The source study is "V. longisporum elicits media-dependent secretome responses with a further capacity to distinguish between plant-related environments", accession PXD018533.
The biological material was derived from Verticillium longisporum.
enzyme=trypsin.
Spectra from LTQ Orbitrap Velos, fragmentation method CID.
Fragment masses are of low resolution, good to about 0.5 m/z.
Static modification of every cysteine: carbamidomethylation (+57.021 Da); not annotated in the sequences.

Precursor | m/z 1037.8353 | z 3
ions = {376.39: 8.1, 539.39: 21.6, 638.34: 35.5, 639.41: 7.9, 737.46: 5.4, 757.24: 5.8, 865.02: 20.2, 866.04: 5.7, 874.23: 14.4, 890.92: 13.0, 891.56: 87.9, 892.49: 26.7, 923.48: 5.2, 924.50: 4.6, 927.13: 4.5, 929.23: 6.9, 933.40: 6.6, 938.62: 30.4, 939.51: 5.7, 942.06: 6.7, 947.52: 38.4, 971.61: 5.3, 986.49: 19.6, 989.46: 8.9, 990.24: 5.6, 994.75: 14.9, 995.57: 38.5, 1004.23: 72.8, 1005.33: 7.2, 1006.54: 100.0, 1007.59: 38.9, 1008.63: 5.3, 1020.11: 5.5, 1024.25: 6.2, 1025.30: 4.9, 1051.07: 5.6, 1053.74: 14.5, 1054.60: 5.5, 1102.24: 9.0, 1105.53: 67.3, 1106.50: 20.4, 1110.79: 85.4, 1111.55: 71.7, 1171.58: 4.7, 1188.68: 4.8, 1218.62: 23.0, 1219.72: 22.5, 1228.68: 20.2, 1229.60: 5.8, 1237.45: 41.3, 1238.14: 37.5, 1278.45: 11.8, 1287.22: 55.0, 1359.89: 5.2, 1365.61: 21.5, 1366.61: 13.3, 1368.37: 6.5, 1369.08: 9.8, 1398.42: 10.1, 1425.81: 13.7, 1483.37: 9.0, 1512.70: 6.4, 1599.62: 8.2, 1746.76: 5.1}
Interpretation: YDFTTANKLDDLN[+0.9840]SFFIVDPGVVYNDK
Confidence: low
Alternative assignments: YDFTTAN[+0.9840]KLDDLNSFFIVDPGVVYNDK (low)
The peaks do not settle the modification site.
Explained peaks (best match): 376.39 y3, 539.39 y4, 638.34 y5, 737.46 y6, 891.56 y8, 1006.54 y9, 1105.53 y10, 1218.62 y11, 1365.61 y12, 1746.76 b15, 874.23 b15++, 947.52 b16++, 1004.23 b17++, 1053.74 b18++, 1110.79 b19++, 1237.45 b22++, 1287.22 b23++, 1369.08 b24++, 1425.81 b25++, 1483.37 b26++, 989.46 y9-NH3, 923.48 b8-H2O, 865.02 b15-H2O++, 938.62 b16-H2O++, 1102.24 b19-H2O++, 1228.68 b22-H2O++, 1359.89 b24-H2O++, 1599.62 b14 or y14, 639.41 y5 isotope, 892.49 y8 isotope, 1007.59 y9 isotope, 1106.50 y10 isotope, 1366.61 y12 isotope